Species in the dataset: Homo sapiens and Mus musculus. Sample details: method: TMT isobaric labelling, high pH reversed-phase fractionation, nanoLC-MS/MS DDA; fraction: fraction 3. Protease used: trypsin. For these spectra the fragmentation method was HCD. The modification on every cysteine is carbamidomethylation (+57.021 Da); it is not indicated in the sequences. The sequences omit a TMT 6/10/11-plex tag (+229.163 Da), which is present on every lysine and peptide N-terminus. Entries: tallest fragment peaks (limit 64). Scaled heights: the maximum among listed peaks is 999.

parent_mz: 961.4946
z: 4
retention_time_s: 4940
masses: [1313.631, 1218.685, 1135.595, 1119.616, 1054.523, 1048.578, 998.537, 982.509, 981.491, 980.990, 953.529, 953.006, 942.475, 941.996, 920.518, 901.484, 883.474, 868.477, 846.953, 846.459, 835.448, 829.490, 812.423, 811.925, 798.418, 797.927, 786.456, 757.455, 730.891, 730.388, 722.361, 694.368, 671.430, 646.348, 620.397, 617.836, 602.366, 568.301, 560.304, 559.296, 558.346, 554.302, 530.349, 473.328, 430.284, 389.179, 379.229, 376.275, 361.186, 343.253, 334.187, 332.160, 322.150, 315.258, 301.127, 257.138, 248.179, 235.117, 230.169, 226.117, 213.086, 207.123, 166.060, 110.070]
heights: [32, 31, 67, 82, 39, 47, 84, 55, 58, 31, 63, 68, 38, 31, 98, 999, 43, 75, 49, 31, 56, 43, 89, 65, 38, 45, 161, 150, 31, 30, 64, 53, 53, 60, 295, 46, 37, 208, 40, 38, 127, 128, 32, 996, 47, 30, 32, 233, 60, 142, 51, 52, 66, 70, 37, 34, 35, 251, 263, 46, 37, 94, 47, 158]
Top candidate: ISQIDDPHVGPAYIFGPDSNSGQVAQYHFPK - 0.99
PTMs: only the fixed ones
Calculated monoisotopic mass: 3841.9470 Da
Mass error: +0.6 ppm
Share of listed intensity explained: 83%
Bond coverage: 22 of 30
Source protein: Collagen alpha-1(XVIII) chain (Col18a1, P39061)
Residues: 507-537
Taxon: Mus musculus
Observed mass: 3841.949 Da
Order taken from the database: P11-A12, G16-Q23
Fragment annotation: 110.07 imm H, 207.12 PH-CO internal, 213.09 DP internal, 226.12 GPA internal, 230.17 whole tag, 235.12 PH internal, 301.13 YH internal, 315.26 a(1), 332.16 PAY internal, 334.19 PHV internal, 343.25 b(1), 376.28 y(1), 379.23 y(4)^2, 389.18 GPAY internal, 430.28 b(2), 473.33 y(2), 530.35 a(3), 558.35 b(3), 559.30 b(8)-H2O^2, 568.30 b(8)^2, 617.84 b(9)^2, 620.40 y(3), 646.35 b(10)^2, 671.43 b(4), 730.39 b(12)^2, 730.89 b(12)^2 isotope, 757.46 y(4), 786.46 b(5), 811.93 b(13)^2, 812.42 b(13)^2 isotope, 883.47 b(6)-H2O, 901.48 b(6), 920.52 y(5), 942.00 b(15)^2, 980.99 y(16)^2, 981.49 y(25)^3, 998.54 b(7), 1048.58 y(6), 1054.52 y(17)^2, 1119.62 y(7), 1135.60 b(8), 1218.69 y(8)